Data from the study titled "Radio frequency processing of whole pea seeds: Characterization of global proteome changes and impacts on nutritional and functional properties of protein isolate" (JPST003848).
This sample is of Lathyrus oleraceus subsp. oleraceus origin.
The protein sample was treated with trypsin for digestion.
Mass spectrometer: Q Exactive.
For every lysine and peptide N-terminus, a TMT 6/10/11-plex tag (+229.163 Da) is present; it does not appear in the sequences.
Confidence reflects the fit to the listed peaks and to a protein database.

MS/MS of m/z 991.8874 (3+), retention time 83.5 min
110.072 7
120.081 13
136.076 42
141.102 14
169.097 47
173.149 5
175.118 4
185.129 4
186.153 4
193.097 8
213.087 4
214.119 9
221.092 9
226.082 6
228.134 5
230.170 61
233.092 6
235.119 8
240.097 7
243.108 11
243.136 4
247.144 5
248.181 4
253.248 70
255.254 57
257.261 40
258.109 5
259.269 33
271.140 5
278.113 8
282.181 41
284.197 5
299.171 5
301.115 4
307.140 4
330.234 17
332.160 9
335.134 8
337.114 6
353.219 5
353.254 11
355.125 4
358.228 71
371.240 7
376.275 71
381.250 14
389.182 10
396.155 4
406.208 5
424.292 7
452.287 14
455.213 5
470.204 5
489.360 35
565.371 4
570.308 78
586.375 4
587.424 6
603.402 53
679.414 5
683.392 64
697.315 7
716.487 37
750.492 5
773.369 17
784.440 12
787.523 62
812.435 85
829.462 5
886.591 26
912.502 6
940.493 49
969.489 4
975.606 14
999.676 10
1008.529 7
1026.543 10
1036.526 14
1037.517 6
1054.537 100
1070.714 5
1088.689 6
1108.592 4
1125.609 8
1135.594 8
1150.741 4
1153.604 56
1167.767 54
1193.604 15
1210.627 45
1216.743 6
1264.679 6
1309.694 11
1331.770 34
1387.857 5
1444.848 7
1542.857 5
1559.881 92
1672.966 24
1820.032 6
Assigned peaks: 136.076 imm Y; 141.102 int PA-28; 169.097 int PA; 185.129 int AL; 193.097 int GY-28; 213.087 int PD; 214.119 int NV; 221.092 int GY; 228.134 int LN; 230.170 whole tag; 240.097 int EQ-18; 243.108 int QN; 243.136 int LE; 258.109 int EQ; 271.140 int NVG; 278.113 int GGY; 282.181 int PAL; 284.197 int ALV; 299.171 int ALN; 330.234 a1; 332.160 int YPA; 335.134 int GGYG; 358.228 b1; 376.275 y1; 381.250 int PALV; 389.182 int GYPA; 452.287 int PALVA; 455.213 int PDLE; 489.360 y2; 565.371 int PALVAL; 570.308 b3; 586.375 y3-17; 603.402 y3; 683.392 b4; 697.315 int PDLEQN; 716.487 y4; 784.440 a5; 787.523 y5; 812.435 b5; 886.591 y6; 912.502 a6; 940.493 b6; 999.676 y7; 1026.543 a7; 1036.526 b7-18; 1037.517 b7-17; 1054.537 b7; 1070.714 y8; 1125.609 a8; 1135.594 b8-18; 1150.741 y9-17; 1153.604 b8; 1167.767 y9; 1193.604 b9-17; 1210.627 b9; 1309.694 b10; 1387.857 y11
Suggested sequence: QPDLEQNVGVGGYGYPALVALNIK [0.99]
Theoretical neutral mass: 2972.6377 Da; Precursor error: +0.9 ppm; Bonds covered: 19 of 23; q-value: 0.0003; Protein match: protein disulfide-isomerase (KIW84_020884, A0A9D4Y8K6); Protein positions: 338-361; Measured neutral mass: 2972.640 Da; Order not shown by the fragments: P2-D3, G11-Y13, G14-Y15